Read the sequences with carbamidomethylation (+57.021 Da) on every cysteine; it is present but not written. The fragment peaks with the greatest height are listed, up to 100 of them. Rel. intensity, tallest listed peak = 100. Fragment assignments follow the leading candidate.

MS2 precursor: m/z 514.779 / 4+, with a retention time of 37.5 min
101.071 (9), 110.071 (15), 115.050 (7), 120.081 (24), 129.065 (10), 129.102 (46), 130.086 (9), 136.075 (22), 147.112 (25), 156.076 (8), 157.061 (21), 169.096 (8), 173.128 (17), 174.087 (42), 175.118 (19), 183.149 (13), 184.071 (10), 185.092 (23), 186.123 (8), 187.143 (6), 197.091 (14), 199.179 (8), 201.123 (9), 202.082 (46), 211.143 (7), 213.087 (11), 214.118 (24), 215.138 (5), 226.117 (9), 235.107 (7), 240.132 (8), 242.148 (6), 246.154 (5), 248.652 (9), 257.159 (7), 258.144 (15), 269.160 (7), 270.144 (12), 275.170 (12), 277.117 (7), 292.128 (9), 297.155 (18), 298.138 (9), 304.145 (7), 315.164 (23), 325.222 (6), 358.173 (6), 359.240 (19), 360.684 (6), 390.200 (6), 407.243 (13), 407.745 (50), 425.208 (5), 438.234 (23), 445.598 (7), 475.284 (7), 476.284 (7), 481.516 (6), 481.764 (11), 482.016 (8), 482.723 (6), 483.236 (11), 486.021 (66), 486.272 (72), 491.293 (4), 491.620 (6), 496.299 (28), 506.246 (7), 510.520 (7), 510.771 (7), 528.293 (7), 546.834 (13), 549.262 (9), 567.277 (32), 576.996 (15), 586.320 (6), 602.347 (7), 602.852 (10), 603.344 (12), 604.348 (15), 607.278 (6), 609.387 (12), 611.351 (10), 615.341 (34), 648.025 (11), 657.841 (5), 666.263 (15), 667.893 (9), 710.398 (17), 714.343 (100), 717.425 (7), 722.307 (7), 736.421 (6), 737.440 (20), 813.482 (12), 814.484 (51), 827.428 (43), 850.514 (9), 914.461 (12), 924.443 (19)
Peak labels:
  486.272 y16^4+ 13C
  486.021 y16^4+
  615.341 y15^3+
  496.299 y4
  185.092 a2
  737.440 y6
  359.240 y3
  175.118 y1
  110.071 H immonium
  576.996 y14^3+
  546.834 y9^2+
  609.387 y5
  483.236 b12^3+
  213.087 b2
  602.852 y10-17^2+
  611.351 y10^2+
  850.514 y7
  667.893 y11^2+
  248.652 y4^2+
  101.071 Q immonium
  510.771 p-17^4+ 13C
  510.520 p-17^4+
  602.347 y10-18^2+
  445.598 y11^3+
  722.307 b6
  482.723 b8^2+
  607.278 int. PDKEH
  736.421 y12^2+
  246.154 y2
  491.293 y12^3+
Suggested sequence: DPDKEHLENKLQIHLAR
Confidence in the match: 99%
Mods: none
Elemental formula: C89H146N28O28
Calculated mass: 2055.0861 Da
Bonds covered: 14 of 16
Measured neutral mass: 2055.087 Da
Residues whose order the peaks leave open: K4-E5, N9-K10

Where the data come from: The specimen is from Homo sapiens. Experimental condition: material: ejaculated spermatozoa. Digestion of the proteins employed trypsin. Fragmentation used: HCD.